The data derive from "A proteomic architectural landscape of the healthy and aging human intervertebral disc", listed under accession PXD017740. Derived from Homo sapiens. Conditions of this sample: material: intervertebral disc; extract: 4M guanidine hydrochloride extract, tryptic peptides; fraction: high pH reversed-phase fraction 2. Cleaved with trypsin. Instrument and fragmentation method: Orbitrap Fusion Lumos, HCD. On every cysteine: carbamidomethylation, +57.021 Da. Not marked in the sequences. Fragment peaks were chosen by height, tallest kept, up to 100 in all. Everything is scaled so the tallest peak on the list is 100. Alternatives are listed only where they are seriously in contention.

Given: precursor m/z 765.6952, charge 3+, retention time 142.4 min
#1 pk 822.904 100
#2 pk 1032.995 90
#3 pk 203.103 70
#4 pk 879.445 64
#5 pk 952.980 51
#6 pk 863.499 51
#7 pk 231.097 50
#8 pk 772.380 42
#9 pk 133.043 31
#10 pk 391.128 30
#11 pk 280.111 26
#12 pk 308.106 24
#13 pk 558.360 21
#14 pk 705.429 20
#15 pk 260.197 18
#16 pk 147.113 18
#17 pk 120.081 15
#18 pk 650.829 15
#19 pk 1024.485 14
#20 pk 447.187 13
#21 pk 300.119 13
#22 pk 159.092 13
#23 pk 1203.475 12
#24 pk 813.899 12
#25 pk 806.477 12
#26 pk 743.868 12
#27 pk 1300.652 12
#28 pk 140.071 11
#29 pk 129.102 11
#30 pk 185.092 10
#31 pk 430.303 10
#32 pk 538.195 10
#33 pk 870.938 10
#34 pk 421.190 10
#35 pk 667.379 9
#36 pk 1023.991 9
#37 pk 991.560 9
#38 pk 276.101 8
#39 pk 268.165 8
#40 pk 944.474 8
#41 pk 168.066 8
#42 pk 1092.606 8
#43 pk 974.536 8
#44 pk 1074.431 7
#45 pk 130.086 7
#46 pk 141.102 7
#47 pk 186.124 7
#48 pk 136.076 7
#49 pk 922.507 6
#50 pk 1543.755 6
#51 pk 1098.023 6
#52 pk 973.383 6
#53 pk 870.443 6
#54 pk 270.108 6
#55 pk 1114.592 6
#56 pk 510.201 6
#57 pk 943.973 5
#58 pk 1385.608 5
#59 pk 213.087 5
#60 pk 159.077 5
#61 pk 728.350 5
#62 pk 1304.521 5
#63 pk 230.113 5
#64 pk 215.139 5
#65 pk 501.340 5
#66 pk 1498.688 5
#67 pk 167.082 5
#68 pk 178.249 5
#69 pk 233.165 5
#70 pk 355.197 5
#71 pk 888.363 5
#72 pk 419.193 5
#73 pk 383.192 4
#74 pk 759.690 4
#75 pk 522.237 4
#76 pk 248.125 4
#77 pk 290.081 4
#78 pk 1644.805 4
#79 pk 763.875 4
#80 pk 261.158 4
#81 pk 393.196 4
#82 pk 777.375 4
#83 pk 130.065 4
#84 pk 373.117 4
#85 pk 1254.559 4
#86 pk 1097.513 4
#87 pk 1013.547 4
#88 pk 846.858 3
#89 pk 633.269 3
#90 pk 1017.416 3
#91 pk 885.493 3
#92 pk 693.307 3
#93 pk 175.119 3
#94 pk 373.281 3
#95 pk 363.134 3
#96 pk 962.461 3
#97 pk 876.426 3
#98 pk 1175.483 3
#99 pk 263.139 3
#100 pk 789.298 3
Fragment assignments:
| m/z | ion |
|---|---|
| 120.081 | immonium F |
| 129.102 | y(1)-H2O |
| 130.086 | y(1)-NH3 |
| 133.043 | immonium C(cam) |
| 147.113 | y(1) |
| 159.077 | TG internal |
| 159.092 | immonium W |
| 203.103 | a(2) |
| 213.087 | b(2)-H2O |
| 215.139 | IT internal |
| 230.113 | TQ internal |
| 231.097 | b(2) |
| 233.165 | FI-CO internal |
| 260.197 | y(2) |
| 261.158 | FI internal |
| 280.111 | CF-CO internal |
| 290.081 | EC internal |
| 308.106 | CF internal |
| 363.134 | a(3) |
| 373.117 | b(3)-H2O |
| 373.281 | y(3) |
| 391.128 | b(3) |
| 421.190 | CFI internal |
| 430.303 | y(4) |
| 501.340 | y(5) |
| 510.201 | a(4) |
| 522.237 | CFIT internal |
| 538.195 | b(4) |
| 558.360 | y(6) |
| 633.269 | b(5)-H2O |
| 650.829 | y(13)++ |
| 705.429 | y(7) |
| 743.868 | y(14)++ |
| 759.690 | prec-H2O+++ |
| 772.380 | y(15)++ |
| 806.477 | y(8) |
| 813.899 | y(16)-H2O++ |
| 822.904 | y(16)++ |
| 863.499 | y(9) |
| 870.443 | y(17)-H2O++ |
| 870.938 | y(17)-NH3++ |
| 879.445 | y(17)++ |
| 943.973 | y(18)-H2O++ |
| 944.474 | y(18)-NH3++ |
| 952.980 | y(18)++ |
| 974.536 | y(10)-NH3 |
| 991.560 | y(10) |
| 1023.991 | y(19)-H2O++ |
| 1024.485 | y(19)-NH3++ |
| 1032.995 | y(19)++ |
| 1092.606 | y(11) |
| 1097.513 | y(20)++ |
| 1098.023 | y(20)++ isotope |
| 1175.483 | a(10) |
| 1203.475 | b(10) |
| 1300.652 | y(13) |
| 1304.521 | b(11) |
| 1543.755 | y(15) |
| 1644.805 | y(16) |
Ranking:
  TECFITGWGETQGTFGAGLLK plus a sodium ion in place of a proton (+21.982 Da), site not determined, 90%
Protein match: Plasminogen (PLG, P00747); Protein positions: 697-717; Species: Homo sapiens